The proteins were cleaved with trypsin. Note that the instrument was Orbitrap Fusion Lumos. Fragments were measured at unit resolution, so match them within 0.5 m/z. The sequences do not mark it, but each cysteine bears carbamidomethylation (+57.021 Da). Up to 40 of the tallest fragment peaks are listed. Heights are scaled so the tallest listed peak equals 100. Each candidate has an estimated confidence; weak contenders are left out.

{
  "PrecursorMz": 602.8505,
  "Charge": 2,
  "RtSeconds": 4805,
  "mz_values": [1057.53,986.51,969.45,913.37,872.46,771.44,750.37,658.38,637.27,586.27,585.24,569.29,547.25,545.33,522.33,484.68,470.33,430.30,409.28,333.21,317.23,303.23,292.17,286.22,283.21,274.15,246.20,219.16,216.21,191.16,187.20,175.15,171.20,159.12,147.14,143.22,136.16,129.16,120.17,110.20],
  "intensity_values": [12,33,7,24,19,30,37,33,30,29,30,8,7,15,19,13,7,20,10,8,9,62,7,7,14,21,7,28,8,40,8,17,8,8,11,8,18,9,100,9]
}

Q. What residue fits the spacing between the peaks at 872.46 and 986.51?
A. Measured gap 114.05 versus residue mass 114.04: a match to asparagine (N).

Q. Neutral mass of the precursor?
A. From (m/z − 1.00728) × 2 we get 1203.686 Da.

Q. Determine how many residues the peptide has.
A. A total of 11 residues.

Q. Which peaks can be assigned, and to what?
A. 147.14: y1; 317.23: y3; 430.30: y4; 545.33: y5; 658.38: y6; 771.44: y7; 872.46: y8; 986.51: y9; 1057.53: y10; 219.16: b2; 333.21: b3; 547.25: b5; 129.16: y1-H2O; 969.45: y9-NH3; 191.16: a2

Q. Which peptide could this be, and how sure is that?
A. FANTLLDLGIK, 99%

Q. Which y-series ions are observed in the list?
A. y1, y3, y4, y5, y6, y7, y8, y9 and y10.

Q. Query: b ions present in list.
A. b2, b3 and b5.

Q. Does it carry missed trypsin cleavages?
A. None present.